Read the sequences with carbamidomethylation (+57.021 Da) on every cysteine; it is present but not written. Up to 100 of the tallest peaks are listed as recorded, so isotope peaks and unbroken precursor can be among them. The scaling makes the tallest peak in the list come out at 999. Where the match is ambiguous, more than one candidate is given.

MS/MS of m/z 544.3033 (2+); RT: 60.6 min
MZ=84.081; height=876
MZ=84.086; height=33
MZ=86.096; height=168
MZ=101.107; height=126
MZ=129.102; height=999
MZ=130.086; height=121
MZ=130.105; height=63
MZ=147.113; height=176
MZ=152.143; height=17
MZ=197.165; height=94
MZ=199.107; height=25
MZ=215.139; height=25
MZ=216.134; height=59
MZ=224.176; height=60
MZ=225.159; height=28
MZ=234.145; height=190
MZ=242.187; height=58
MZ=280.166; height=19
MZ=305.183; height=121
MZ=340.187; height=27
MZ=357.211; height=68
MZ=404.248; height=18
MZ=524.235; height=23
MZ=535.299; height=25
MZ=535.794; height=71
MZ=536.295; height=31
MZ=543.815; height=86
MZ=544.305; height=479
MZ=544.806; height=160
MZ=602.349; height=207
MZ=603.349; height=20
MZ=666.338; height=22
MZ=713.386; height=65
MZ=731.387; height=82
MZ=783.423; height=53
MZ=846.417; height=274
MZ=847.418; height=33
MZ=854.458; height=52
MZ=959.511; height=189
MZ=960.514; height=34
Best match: KLDEPTVASK, probability 0.99
PTMs: none
Elemental formula: C47H82N12O17
Calculated monoisotopic mass: 1086.5921 Da
Precursor mass error: -0.0 ppm
Share of listed intensity explained: 94%
Cleavages seen: 8 of 9
Source protein: Nucleolin homolog 1 (nucl-1, O45181)
Protein's organism: Caenorhabditis elegans
Observed mass: 1086.592 Da
Residues whose order the peaks leave open: P5-T6
Peak annotations: immonium K-17 84.081, immonium L/I 86.096, a1 101.107, y1-18 129.102, y1-17 130.086, y1-18 13C 130.105, y1 147.113, internal-PT 199.107, y2-18 216.134, b2-18 224.176, b2-17 225.159, y2 234.145, b2 242.187, y3 305.183, b3-17 340.187, b3 357.211, y4 404.248, precursor-18^2 535.299, precursor-17^2 535.794, precursor-17^2 13C 536.295, precursor^2 544.305, precursor^2 13C 544.806, y6 602.349, y6 13C 603.349, b6-18 666.338, y7-18 713.386, y7 731.387, b7 783.423, y8 846.417, y8 13C 847.418, b8 854.458, y9 959.511, y9 13C 960.514

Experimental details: Sample: Caenorhabditis elegans. Recorded for this sample: material: whole animals, neuronal proteins labelled by TurboID; genotype: pkc-1(nj3) loss of function; pan-neuronal TurboID; time: young adult; extract: streptavidin-enriched proteins, total peptides. Enzyme: trypsin. Instrument: Q Exactive HF, HCD.